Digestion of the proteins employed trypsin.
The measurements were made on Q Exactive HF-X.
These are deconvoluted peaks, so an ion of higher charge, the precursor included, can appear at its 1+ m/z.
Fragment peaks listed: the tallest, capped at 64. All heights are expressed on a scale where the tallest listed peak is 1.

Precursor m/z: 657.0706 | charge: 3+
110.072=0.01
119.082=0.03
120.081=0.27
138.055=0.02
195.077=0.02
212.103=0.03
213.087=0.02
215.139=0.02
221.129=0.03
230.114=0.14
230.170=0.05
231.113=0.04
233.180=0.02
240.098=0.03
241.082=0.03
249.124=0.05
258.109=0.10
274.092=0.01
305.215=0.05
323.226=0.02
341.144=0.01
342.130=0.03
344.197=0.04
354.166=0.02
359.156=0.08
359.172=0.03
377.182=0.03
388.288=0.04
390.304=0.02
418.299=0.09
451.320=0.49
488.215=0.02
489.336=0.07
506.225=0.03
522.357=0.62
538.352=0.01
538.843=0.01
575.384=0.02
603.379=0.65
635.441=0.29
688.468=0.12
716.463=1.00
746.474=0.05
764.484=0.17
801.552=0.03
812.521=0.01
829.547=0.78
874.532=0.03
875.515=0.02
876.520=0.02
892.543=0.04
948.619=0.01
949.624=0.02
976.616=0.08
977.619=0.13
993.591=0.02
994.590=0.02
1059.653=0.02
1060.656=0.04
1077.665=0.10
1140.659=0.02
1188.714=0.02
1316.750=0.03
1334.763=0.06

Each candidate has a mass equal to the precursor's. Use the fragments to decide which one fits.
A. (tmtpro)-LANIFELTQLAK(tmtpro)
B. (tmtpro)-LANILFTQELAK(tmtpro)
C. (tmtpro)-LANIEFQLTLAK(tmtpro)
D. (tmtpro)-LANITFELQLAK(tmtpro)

Option B. Matches (b and y ions) = 9 for A, 15 for B, 9 for C and 8 for D.

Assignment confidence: very strong
What each peak is: {"451.32": "y1", "522.36": "y2", "635.44": "y3", "764.48": "y4", "892.54": "y5", "993.59": "y6", "1140.66": "y7", "418.30": "b1", "489.34": "b2", "603.38": "b3", "716.46": "b4", "829.55": "b5", "976.62": "b6", "1077.67": "b7", "1334.76": "b9", "746.47": "y4-H2O", "874.53": "y5-H2O", "875.52": "y5-NH3", "812.52": "b5-NH3", "1059.65": "b7-H2O", "1316.75": "b9-H2O", "390.30": "a1", "575.38": "a3", "688.47": "a4", "801.55": "a5", "948.62": "a6", "212.10": "TQ-H2O internal", "221.13": "FT-CO internal", "230.11": "TQ internal", "231.11": "FT-H2O internal", "240.10": "QE-H2O internal", "249.12": "FT internal", "258.11": "QE internal", "341.14": "TQE-H2O internal", "359.16": "TQE internal", "359.17": "FTQ-H2O internal", "377.18": "FTQ internal", "506.23": "FTQE internal", "120.08": "immonium F", "305.22": "intact tag", "949.62": "a6 13C"}